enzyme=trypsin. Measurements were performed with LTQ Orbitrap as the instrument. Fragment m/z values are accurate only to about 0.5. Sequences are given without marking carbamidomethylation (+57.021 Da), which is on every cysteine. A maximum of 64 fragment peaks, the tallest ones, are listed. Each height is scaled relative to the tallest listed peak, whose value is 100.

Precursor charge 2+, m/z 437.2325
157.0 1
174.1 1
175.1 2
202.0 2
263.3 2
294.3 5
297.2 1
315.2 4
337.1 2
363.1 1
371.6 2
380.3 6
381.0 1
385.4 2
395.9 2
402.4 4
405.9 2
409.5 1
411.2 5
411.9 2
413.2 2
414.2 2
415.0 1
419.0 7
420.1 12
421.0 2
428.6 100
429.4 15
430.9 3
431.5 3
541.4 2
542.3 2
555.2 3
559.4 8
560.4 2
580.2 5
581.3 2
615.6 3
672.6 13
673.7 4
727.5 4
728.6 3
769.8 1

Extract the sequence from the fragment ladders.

A precursor at m/z 437.2325 with charge 2+ means a neutral mass of 872.450 Da.

Beginning at water plus a proton (19.018), read the y ions from the C-terminus:
y2 294.3: +275.3 = a gap (could be C(+57.02) + D, or F + K/Q, or K/Q + M(+15.99), in either order)
y3 431.5: +137.2 = H
y4 559.4: +127.9 = K/Q
y5 672.6: +113.2 = L/I
Remaining mass between the last y ion and MH+: 200.9 = a gap (could be N + S, in either order)

b ions, from the N-terminus, starting at a proton (1.007):
b ion 315.2: +314.2 = a gap (could be K/Q + W, in either order)
b ion 580.2: +265.0 = a gap (could be H + K/Q, in either order)
b ion 727.5: +147.3 = F
Gap between the last b ion and the whole peptide (MH+, less water): 127.9 = K/Q

Result: [200.9 Da]L(K/Q)HF(K/Q), incomplete where a mass is shown. Leu and Ile weigh the same, so both are written L.

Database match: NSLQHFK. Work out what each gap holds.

200.9 = NS (calculated 201.075)
Total: 872.450 Da calculated, 872.450 Da from the precursor.

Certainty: very strong
Fragment annotation: 294.3 is y_2, 431.5 is y_3, 559.4 is y_4, 672.6 is y_5, 315.2 is b_3, 580.2 is b_5, 727.5 is b_6, 541.4 is y_4-H2O, 542.3 is y_4-NH3, 428.6 is precursor-H2O 2+, 560.4 is y_4 M+1, 581.3 is b_5 M+1, 673.7 is y_5 M+1